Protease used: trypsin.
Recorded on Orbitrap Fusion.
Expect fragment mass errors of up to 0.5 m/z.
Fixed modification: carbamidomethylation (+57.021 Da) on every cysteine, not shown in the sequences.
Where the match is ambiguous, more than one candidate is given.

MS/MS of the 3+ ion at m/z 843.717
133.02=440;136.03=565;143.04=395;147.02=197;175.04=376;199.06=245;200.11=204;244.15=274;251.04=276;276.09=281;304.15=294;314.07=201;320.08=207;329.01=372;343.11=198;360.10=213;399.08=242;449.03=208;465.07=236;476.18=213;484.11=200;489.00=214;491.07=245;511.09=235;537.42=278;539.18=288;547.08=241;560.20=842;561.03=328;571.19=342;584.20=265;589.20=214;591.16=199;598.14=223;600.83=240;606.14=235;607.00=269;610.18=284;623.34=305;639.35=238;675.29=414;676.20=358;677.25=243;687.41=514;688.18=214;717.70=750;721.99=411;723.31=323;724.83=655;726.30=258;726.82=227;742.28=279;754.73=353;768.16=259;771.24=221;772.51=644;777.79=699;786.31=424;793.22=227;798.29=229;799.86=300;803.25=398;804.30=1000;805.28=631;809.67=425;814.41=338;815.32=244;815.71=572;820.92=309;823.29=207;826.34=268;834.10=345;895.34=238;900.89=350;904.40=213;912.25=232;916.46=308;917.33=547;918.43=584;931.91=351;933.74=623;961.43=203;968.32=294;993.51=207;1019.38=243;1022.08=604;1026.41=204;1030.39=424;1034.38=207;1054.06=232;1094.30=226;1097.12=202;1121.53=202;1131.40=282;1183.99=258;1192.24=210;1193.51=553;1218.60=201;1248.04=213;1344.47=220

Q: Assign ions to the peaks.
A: y7 = 804.30 | y5 = 560.20 | y7+i = 805.28 | y16^2 = 933.74 | y8 = 917.33 | y14^2 = 809.67 | y9 = 1030.39 | y6 = 675.29 | b2 = 143.04 | y1 = 175.04 | y5+i = 561.03 | y11^2 = 623.34 | b9 = 912.25 | y15^3 or b6-H2O = 589.20 | y3 = 360.10 | y3-NH3 = 343.11

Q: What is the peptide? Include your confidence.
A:
  AACCGSGTFKEDSQLLEDTVNAR | secure, 99%